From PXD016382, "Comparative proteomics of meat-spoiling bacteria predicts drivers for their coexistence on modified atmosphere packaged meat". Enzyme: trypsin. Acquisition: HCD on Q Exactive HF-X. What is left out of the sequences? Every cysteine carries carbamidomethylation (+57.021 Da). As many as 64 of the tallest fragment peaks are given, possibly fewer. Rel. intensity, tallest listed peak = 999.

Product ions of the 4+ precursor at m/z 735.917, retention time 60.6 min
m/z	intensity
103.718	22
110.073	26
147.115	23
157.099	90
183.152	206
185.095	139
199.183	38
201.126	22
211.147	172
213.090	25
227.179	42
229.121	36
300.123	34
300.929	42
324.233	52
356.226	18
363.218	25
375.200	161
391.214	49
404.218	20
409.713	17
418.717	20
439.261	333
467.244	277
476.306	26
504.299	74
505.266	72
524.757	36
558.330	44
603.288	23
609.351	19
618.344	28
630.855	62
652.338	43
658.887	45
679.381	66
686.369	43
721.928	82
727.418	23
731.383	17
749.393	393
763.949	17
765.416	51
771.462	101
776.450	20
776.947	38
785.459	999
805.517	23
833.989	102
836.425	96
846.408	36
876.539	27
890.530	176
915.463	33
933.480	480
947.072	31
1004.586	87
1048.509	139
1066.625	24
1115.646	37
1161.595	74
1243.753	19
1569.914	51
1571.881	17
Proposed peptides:
#1 GPVHLNFPLREPLVPILDPSPFTQEK (0.99)
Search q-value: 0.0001
From protein: 2-succinyl-5-enolpyruvyl-6-hydroxy-3-cyclohexene-1-carboxylate synthase (menD, A0A7Z8CZF7)
Residues: 167-192
Species: Carnobacterium divergens
Fragment assignments:
| m/z | ion |
|---|---|
| 110.073 | imm(H) |
| 147.115 | y1 |
| 157.099 | internal-PS-CO |
| 183.152 | internal-PL-CO |
| 185.095 | internal-PS |
| 199.183 | internal-IL-CO |
| 201.126 | internal-LD-CO |
| 211.147 | internal-PL |
| 213.090 | internal-DP |
| 227.179 | internal-IL |
| 229.121 | internal-LD |
| 300.123 | internal-DPS |
| 324.233 | internal-PIL |
| 363.218 | a4 |
| 375.200 | y6²⁺ |
| 391.214 | b4 |
| 404.218 | y3 |
| 409.713 | y7-H2O²⁺ |
| 418.717 | y7²⁺ |
| 439.261 | internal-EPLV |
| 467.244 | y8²⁺ |
| 476.306 | a5 |
| 504.299 | b5 |
| 505.266 | y4 |
| 524.757 | y9²⁺ |
| 603.288 | internal-PFTQE |
| 618.344 | b6 |
| 630.855 | b11²⁺ |
| 652.338 | y5 |
| 679.381 | b12²⁺ |
| 686.369 | y12²⁺ |
| 731.383 | y6-H2O |
| 749.393 | y6 |
| 765.416 | b7 |
| 776.450 | b14-H2O²⁺ |
| 776.947 | b14-NH3²⁺ |
| 785.459 | b14²⁺ |
| 833.989 | b15²⁺ |
| 836.425 | y7 |
| 890.530 | b16²⁺ |
| 915.463 | y8-H2O |
| 933.480 | y8 |
| 947.072 | b17²⁺ |
| 1004.586 | b18²⁺ |
| 1048.509 | y9 |
| 1161.595 | y10 |
| 1569.914 | b14 |